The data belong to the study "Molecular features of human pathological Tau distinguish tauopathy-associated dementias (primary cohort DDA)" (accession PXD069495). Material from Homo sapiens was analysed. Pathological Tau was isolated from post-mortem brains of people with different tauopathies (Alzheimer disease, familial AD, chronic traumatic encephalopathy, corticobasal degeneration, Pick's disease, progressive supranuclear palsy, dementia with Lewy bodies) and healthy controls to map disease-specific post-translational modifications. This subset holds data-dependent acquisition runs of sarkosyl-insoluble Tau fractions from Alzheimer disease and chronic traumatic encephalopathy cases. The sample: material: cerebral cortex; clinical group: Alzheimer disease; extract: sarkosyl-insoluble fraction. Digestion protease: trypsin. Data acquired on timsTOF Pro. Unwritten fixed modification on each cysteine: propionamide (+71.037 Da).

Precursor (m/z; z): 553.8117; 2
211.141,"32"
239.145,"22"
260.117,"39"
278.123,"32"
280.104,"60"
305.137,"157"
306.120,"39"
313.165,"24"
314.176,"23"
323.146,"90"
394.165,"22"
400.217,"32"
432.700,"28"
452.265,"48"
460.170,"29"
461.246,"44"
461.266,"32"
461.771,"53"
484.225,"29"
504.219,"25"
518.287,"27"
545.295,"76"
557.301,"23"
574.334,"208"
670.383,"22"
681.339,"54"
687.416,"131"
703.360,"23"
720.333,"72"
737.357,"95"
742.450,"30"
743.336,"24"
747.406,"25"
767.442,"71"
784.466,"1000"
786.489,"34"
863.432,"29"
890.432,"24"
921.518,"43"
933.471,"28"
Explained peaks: 461.246 -> y4 | 574.334 -> y5 +L | 687.416 -> y6 +L | 784.466 -> y7 +P | 921.518 -> y8 +H | 461.266 -> y8++ | 518.287 -> y9++ +N | 323.146 -> b3 +ANH | 747.406 -> b7 | 557.301 -> y5-NH3 | 670.383 -> y6-NH3 | 767.442 -> y7-NH3 | 452.265 -> y8-H2O++ | 305.137 -> b3-H2O | 306.120 -> b3-NH3 | 545.295 -> p-NH3++ | 400.217 -> int LTGQ
Best match: ANHPLLTGQR (confidence 99%)
Molecular formula: C47H79N17O14
Calculated mass: 1105.5992 Da
Matched intensity: 71%
Backbone bonds with an ion: 7 of 9
Source protein: V-type proton ATPase catalytic subunit A (ATP6V1A, P38606)
Residues: 223-232
Order not shown by the fragments: G8-R10